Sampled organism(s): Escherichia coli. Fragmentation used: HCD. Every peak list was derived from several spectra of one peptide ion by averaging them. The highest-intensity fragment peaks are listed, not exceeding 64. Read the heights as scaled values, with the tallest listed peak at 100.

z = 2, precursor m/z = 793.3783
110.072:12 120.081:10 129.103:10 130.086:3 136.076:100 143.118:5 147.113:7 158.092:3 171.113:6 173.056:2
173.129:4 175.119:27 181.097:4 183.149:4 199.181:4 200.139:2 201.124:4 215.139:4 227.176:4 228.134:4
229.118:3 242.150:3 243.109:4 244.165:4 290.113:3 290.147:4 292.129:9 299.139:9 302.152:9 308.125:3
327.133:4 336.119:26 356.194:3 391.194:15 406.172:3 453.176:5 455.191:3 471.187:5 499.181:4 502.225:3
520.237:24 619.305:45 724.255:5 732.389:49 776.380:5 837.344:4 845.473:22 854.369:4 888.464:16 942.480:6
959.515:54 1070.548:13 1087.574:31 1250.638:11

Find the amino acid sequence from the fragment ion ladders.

Charge 2+ and m/z 793.3783 put the neutral mass of the precursor at 1584.742 Da.

The y ions, taken from the C-terminus, build up from water plus a proton (19.018):
y1 175.119: +156.101 = R
y2 290.147: +115.028 = D
y3 391.194: +101.047 = T
y4 520.237: +129.043 = E
y5 619.305: +99.068 = V
y6 732.389: +113.084 = L/I
y7 845.473: +113.084 = L/I
y8 959.515: +114.042 = N
y9 1087.574: +128.059 = Q
y10 1250.638: +163.064 = Y
End of the y ladder to MH+: 335.11 = residues left unassigned

The b series is read from the N-terminus and starts from a proton (1.007):
b2 173.056: +172.049 = a mass that would fit D + G
b3 336.119: +163.063 = Y
b4 499.181: +163.062 = Y
b(n) 854.369: +355.188 = residues left unassigned

These steps get as far as [172.049]YYQNLLVETDR, leaving the gaps open. L stands for leucine or isoleucine, which have the same mass.

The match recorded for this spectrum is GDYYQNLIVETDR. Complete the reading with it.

GD weighs 172.048, for the gap of 172.049.
Its calculated mass is 1584.742 Da, and the precursor gives 1584.742.

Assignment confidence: 0.99
Annotation:
m/z 136.076: Imm-Y
m/z 158.092: y(1)-NH3
m/z 173.056: b(2)
m/z 175.119: y(1)
m/z 199.181: LI-CO internal
m/z 200.139: NL-CO internal
m/z 201.124: VE-CO internal
m/z 227.176: LI internal
m/z 228.134: NL internal
m/z 229.118: VE internal
m/z 243.109: QN internal
m/z 290.147: y(2)
m/z 292.129: YQ internal
m/z 299.139: YY-CO internal
m/z 308.125: a(3)
m/z 327.133: YY internal
m/z 336.119: b(3)
m/z 356.194: QNL internal
m/z 391.194: y(3)
m/z 406.172: YQN internal
m/z 455.191: YYQ internal
m/z 471.187: a(4)
m/z 499.181: b(4)
m/z 502.225: y(4)-H2O
m/z 520.237: y(4)
m/z 619.305: y(5)
m/z 724.255: b(6)-NH3
m/z 732.389: y(6)
m/z 837.344: b(7)-NH3
m/z 845.473: y(7)
m/z 854.369: b(7)
m/z 959.515: y(8)
m/z 1070.548: y(9)-NH3
m/z 1087.574: y(9)
m/z 1250.638: y(10)